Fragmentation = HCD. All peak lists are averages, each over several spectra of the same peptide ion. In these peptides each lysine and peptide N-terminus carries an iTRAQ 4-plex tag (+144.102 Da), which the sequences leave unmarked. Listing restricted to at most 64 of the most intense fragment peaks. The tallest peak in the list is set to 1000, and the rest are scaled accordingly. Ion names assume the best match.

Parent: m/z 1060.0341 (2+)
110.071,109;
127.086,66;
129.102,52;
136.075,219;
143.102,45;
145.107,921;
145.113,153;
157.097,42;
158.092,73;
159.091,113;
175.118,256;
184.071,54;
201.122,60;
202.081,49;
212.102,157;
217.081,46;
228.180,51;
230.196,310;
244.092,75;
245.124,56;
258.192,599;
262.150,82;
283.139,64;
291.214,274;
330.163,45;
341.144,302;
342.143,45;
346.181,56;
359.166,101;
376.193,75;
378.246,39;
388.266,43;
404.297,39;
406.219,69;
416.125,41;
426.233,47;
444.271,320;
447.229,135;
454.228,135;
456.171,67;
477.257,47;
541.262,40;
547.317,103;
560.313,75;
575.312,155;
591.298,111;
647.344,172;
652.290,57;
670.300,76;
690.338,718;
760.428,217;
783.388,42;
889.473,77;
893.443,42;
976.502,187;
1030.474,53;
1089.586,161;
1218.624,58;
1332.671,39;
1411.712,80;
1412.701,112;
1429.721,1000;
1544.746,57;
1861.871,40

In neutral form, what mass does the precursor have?
M = (m/z − 1.00728) × 2 = 2118.054 Da.

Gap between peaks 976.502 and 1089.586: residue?
The step is 113.084; leucine or isoleucine (L/I) has residue mass 113.084 and matches it.

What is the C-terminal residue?
R, arginine.

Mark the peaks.
y13	1429.721
tag ion	145.107
b4	690.338
b1	258.192
b2	444.271
a1	230.196
internal-PNE	341.144
y1	175.118
y7	760.428
y9	976.502
y6	647.344
y10	1089.586
internal-PN	212.102
b3	575.312
y4	447.229
internal-PNEI	454.228
imm. W	159.091
y13-17	1412.701
a3	547.317
y3-17	359.166
y2	262.150
y13-18	1411.712
y8	889.473
internal-PNEISE	670.300
y3	376.193
y5	560.313
internal-NE	244.092
y1-17	158.092
internal-DPNE	456.171
internal-IS	201.122
y11	1218.624
y14	1544.746
y2-17	245.124
internal-NS-18	184.071
b7	1030.474
internal-NS	202.081
internal-SE	217.081
internal-EIS	330.163
internal-PNE iso1	342.143
internal-PNEIS	541.262
y16	1861.871
y12	1332.671

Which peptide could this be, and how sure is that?
IWMDPNEISEISLANSR (99%)

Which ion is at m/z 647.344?
m/z 647.344, ion y6, the last 6 residues (SLANSR), charge 1+.

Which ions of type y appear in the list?
y1, y2, y3, y4, y5, y6, y7, y8, y9, y10, y11, y12, y13, y14 and y16.

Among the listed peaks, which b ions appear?
b1, b2, b3, b4 and b7.